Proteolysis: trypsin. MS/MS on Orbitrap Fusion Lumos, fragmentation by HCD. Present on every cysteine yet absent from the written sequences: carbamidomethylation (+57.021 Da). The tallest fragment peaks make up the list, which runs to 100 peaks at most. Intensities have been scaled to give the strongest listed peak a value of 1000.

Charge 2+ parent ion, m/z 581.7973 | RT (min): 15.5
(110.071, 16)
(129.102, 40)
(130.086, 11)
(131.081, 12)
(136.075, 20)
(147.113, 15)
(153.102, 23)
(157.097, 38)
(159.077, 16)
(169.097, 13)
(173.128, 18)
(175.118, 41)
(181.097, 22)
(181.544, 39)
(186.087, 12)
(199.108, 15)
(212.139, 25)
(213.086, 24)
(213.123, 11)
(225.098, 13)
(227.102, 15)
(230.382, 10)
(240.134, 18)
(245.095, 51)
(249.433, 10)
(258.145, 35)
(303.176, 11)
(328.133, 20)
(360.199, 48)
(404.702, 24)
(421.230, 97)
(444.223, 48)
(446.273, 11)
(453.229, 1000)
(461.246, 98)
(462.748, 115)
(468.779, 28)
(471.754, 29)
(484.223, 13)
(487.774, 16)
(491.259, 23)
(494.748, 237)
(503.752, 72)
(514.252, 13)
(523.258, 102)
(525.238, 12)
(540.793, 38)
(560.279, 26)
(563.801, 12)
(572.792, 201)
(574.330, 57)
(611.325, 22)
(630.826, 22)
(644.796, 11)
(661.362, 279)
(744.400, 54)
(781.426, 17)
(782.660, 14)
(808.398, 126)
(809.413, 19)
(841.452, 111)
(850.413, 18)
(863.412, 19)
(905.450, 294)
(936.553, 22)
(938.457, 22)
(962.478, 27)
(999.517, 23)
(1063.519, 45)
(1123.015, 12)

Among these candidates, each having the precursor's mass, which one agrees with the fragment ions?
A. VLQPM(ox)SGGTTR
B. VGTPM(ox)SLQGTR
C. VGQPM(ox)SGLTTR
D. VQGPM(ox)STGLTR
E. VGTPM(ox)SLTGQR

Selected: E, VGTPM(ox)SLTGQR.

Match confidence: secure, 99%
Annotation: y1 175.118; y2 303.176; y3 360.199; y4 461.246; y5 574.330; y6 661.362; y7 808.398; y7(2+) 404.702; y8 905.450; y8(2+) 453.229; y9(2+) 503.752; y10 1063.519; b2 157.097; b3 258.145; y4-NH3 444.223; y7-CH4SO 744.400; y8-CH4SO 841.452; y8-CH4SO(2+) 421.230; y9-CH4SO(2+) 471.754; y9-H2O(2+) 494.748; y10-CH4SO 999.517; y10-H2O(2+) 523.258; b3-H2O 240.134; b5-H2O 484.223; a2 129.102; precursor-H2O(2+) 572.792; internal GT-CO 131.081; internal GT 159.077; internal TP-H2O 181.097; internal GQ 186.087; internal TP 199.108; internal PM(ox) 245.095